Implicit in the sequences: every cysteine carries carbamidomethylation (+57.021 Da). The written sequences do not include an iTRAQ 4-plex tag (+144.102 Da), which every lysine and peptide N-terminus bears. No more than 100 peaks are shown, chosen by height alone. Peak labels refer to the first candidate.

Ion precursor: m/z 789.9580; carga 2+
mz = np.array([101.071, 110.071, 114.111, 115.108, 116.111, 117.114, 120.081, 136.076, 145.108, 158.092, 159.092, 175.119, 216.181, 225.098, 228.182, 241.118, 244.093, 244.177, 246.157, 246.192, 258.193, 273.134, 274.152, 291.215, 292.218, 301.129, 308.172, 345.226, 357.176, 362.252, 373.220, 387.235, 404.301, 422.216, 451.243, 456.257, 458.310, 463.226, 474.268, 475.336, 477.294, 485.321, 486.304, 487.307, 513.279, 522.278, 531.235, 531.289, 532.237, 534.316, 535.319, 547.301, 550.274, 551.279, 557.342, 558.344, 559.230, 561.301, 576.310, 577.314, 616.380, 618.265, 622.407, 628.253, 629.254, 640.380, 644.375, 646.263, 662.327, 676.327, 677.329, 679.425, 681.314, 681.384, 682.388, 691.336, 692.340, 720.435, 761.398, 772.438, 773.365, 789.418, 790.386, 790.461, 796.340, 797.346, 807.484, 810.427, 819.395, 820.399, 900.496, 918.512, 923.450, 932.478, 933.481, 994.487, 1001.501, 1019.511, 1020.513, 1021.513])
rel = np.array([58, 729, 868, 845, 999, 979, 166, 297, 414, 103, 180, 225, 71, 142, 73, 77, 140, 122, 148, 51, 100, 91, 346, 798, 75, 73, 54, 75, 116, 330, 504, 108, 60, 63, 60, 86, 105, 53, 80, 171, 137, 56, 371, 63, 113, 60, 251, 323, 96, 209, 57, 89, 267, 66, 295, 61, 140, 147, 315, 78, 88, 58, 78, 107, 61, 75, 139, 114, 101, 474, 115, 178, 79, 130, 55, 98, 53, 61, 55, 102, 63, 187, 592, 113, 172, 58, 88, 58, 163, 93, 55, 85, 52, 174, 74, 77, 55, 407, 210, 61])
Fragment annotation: imm Q 101.071, reporter ion 114.111, reporter ion 115.108, reporter ion 116.111, reporter ion 117.114, imm F 120.081, cleaved tag 145.108, a_1+ 246.157, b_1+ 274.152, y_1+ 291.215, y_1+ M+1 292.218, y_2-NH3+ 345.226, y_2+ 362.252, b_2+ 387.235, b_3-H2O+ 456.257, y_3-NH3+ 458.310, b_3+ 474.268, y_3+ 475.336, b_4-H2O+ 513.279, b_4+ 531.289, a_5+ 616.380, y_4+ 622.407, b_5+ 644.375, y_5+ 679.425, b_6+ 772.438, y_6+ 807.484, b_7+ 900.496, y_7-NH3+ 918.512
Rank 1: ELSGIQQGFLAK (firm)
Precursor mass error: -0.4 ppm
Matched intensity: 43%
Backbone bonds with an ion: 11 of 11
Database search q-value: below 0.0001
Source protein: BAG family molecular chaperone regulator 1 (Bag1, Q60739)
Observed mass: 1577.901 Da

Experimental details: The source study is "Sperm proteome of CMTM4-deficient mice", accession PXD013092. This sample is of Mus musculus origin. Conditions of this sample: material: sperm; itraq mix: Cmtm4 knockout and wild type. Proteolysis was carried out with trypsin. Instrument = Q Exactive.